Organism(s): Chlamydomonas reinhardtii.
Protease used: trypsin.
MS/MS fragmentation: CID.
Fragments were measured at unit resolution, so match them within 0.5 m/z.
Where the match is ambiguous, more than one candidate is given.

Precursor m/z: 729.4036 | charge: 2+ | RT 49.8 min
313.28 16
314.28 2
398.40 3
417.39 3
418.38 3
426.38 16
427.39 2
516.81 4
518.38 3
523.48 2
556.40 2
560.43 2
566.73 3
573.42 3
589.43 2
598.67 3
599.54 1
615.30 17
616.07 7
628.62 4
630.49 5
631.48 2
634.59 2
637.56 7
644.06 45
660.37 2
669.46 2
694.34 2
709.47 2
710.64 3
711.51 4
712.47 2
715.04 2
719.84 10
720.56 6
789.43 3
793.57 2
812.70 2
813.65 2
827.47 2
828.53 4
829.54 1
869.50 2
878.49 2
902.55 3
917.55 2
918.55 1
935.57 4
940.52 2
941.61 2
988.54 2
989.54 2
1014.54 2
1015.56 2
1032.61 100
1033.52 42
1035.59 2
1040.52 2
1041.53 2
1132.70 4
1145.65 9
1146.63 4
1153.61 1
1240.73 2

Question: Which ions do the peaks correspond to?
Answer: 630.49 -> y6, 935.57 -> y9, 1032.61 -> y10, 516.81 -> y10++, 1145.65 -> y11, 573.42 -> y11++, 637.56 -> y12++, 313.28 -> b3, 426.38 -> b4, 828.53 -> b8, 1240.73 -> b12, 917.55 -> y9-H2O, 398.40 -> a4, 720.56 -> parent-H2O++, 427.39 -> b4 isotope, 631.48 -> y6 isotope, 829.54 -> b8 isotope, 1033.52 -> y10 isotope, 1146.63 -> y11 isotope

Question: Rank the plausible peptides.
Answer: ALQLPGFTPESVAK (0.99)

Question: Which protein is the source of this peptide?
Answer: Uncharacterized protein (CHLRE_09g391650v5, A8IZR3), residues 442 to 455.

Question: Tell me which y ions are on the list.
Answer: y6, y9, y10, y11 and y12.